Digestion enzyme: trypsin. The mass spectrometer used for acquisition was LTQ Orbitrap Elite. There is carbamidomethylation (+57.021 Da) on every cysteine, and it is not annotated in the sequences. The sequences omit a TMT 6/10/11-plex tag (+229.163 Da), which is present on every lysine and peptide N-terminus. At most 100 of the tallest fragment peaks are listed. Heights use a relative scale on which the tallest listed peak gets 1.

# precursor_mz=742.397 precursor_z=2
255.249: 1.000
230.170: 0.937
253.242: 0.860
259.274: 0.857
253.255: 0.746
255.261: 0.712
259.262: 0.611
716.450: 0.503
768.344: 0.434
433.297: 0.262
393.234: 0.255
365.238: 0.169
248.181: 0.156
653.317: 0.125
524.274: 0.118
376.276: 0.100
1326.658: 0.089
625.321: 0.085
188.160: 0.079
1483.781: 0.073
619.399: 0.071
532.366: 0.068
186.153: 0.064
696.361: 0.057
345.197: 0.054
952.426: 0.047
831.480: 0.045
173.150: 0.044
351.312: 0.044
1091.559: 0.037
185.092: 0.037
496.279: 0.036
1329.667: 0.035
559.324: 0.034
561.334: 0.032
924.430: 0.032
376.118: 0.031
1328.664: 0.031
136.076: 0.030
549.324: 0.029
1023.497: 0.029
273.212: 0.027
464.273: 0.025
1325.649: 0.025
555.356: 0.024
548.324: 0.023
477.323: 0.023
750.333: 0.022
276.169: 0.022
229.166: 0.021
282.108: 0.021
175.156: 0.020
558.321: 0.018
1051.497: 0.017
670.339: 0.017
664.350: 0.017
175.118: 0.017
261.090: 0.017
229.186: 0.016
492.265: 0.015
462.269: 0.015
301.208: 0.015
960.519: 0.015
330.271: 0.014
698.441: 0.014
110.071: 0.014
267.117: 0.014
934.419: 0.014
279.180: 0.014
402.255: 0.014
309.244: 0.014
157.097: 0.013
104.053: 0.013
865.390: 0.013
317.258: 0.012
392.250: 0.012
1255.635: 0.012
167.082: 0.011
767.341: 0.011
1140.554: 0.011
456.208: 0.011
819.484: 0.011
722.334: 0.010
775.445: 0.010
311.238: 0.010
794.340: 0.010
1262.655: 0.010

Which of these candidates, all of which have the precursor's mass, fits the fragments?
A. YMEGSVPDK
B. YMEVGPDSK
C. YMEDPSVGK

Pick C, YMEDPSVGK. The b and y ions that match come to 7 for A, 7 for B and 15 for C.

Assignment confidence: 99%
Peak assignments:
| m/z | ion |
|---|---|
| 230.170 | tag ion |
| 716.450 | y5 |
| 768.344 | b4 |
| 433.297 | y2 |
| 393.234 | b1 |
| 365.238 | a1 |
| 653.317 | b3 |
| 524.274 | b2 |
| 376.276 | y1 |
| 625.321 | a3 |
| 1483.781 | prec |
| 619.399 | y4 |
| 532.366 | y3 |
| 952.426 | b6 |
| 831.480 | y6 |
| 1091.559 | y8 |
| 496.279 | a2 |
| 924.430 | a6 |
| 376.118 | internal MED |
| 136.076 | imm Y |
| 1023.497 | a7 |
| 750.333 | b4-H2O |
| 1051.497 | b7 |
| 960.519 | y7 |
| 698.441 | y5-H2O |
| 934.419 | b6-H2O |
| 104.053 | imm M |
| 865.390 | b5 |